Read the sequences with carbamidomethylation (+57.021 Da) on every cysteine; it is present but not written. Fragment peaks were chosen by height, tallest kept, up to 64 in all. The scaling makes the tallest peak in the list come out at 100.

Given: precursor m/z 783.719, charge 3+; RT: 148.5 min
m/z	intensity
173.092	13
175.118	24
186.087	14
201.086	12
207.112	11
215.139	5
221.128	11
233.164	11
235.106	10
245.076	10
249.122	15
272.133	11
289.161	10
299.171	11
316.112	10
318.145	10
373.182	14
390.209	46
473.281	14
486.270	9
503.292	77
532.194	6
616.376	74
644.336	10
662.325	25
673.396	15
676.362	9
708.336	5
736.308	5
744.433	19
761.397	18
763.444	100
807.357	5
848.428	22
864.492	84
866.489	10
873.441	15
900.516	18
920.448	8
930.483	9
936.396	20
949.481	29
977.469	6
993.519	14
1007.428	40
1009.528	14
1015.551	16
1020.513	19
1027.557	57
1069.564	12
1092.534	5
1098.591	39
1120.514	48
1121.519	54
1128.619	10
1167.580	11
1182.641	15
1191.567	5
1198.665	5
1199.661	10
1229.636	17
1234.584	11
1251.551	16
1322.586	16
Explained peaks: {"175.118": "y1 +R", "289.161": "y2 +N", "390.209": "y3 +T", "503.292": "y4 +L", "616.376": "y5 +L", "763.444": "y6 +F", "864.492": "y7 +T", "1027.557": "y8 +Y", "1098.591": "y9 +A", "1229.636": "y10 +M", "201.086": "b2 +AE", "316.112": "b3 +D", "807.357": "b7", "936.396": "b8 +E", "1007.428": "b9 +A", "1120.514": "b10 +L", "1251.551": "b11 +M", "1322.586": "b12 +A", "272.133": "y2-NH3", "373.182": "y3-NH3", "486.270": "y4-NH3", "173.092": "a2", "207.112": "int. SF-CO", "215.139": "int. LT", "221.128": "int. TF-CO", "235.106": "int. SF", "245.076": "int. ED", "249.122": "int. TF", "1121.519": "b10 iso1"}
Likeliest peptide: AEDESFKEALMAYTFLLTNR
Est. probability: 99%
Modified residues: none | Matched intensity: 66% | Bond coverage: 15 of 19 | Protein match: Transmembrane protein 143 (MEDL_32206, A0A8S3SL11) | Protein positions: 366-385 | Precursor neutral mass: 2348.135 Da | Order not shown by the fragments: A1-E2, E4-K7

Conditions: The sample material stems from Mytilus edulis. Sample details: material: digestive gland mitochondria; extract: phosphoprotein enrichment; treatment: hypoxia-reoxygenation (10 min anoxia, 15 min reoxygenation). The protease here was trypsin. Data were collected on Q Exactive.